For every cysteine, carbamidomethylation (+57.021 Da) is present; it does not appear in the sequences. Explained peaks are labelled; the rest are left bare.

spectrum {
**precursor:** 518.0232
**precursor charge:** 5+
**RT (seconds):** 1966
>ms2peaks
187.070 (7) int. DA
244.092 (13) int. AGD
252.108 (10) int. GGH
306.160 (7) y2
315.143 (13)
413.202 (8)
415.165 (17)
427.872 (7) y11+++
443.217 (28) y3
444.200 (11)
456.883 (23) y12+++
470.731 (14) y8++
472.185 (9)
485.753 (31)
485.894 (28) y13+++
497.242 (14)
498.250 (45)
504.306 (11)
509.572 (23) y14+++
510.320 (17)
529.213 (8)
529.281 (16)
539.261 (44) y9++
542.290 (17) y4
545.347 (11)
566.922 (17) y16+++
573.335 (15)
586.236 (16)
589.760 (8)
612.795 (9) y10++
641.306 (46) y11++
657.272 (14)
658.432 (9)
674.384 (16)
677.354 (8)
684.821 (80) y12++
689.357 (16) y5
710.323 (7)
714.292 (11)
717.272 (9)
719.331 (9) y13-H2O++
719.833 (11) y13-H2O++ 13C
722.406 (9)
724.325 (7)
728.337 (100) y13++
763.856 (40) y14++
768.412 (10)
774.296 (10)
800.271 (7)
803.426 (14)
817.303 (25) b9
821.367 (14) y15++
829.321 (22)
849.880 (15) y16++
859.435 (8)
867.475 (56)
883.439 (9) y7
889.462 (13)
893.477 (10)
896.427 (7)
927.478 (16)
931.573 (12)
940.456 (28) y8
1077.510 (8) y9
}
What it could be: {"[+43.0058]-GMGGHGYGGAGDASSGFHGGHFVHMR": "high, 99%"}
Modified residues: carbamylation on the N-terminus; Formula: C109H152N38O33S2; Intensity explained: 55%; Protein: Heterogeneous nuclear ribonucleoprotein H3 (HNRNPH3, P31942); Position in protein: 175-200; Organism: Homo sapiens; Measured neutral mass: 2585.080 Da

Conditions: Sample source (organism): Homo sapiens. Sample conditions: strain: BT-474; material: cultured breast cancer cells; extract: full proteome, hydrophilic strong anion exchange fractionation; fraction: 9. Digestion was done with trypsin. Fragmentation: HCD.